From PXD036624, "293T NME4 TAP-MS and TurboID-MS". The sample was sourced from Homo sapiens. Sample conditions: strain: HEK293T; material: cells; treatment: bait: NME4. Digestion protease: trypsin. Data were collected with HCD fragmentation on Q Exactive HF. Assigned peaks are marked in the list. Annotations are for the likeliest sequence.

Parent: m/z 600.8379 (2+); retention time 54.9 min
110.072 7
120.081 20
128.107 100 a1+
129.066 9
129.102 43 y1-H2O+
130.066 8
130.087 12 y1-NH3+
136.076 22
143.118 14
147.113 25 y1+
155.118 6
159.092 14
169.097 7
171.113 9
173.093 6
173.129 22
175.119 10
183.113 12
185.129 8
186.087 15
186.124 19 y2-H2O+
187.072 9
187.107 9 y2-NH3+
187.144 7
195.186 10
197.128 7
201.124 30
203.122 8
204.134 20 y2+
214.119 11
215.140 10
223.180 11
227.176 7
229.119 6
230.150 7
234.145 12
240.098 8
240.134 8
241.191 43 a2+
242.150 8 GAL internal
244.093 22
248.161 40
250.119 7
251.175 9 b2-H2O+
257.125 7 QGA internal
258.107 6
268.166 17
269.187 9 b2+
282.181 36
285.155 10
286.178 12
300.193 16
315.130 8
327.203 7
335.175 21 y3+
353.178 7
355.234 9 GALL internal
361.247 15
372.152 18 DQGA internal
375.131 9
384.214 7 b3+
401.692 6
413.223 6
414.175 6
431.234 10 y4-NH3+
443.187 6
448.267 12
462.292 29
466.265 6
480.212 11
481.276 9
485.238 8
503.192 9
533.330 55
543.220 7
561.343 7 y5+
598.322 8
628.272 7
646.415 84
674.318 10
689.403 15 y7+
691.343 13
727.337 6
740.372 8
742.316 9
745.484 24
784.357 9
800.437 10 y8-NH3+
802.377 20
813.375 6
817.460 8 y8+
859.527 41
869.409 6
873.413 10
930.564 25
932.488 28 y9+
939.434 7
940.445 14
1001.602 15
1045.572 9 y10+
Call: [Acetyl]-LLDQGALLMGK
Estimated probability: 90%
Elemental formula: C53H93N13O16S; Protein match: Glutamyl-tRNA(Gln) amidotransferase subunit A, mitochondrial (QRSL1, Q9H0R6); Protein positions: 108-118; Species: Homo sapiens; Observed mass: 1199.661 Da; Residues whose order the peaks leave open: G5-A6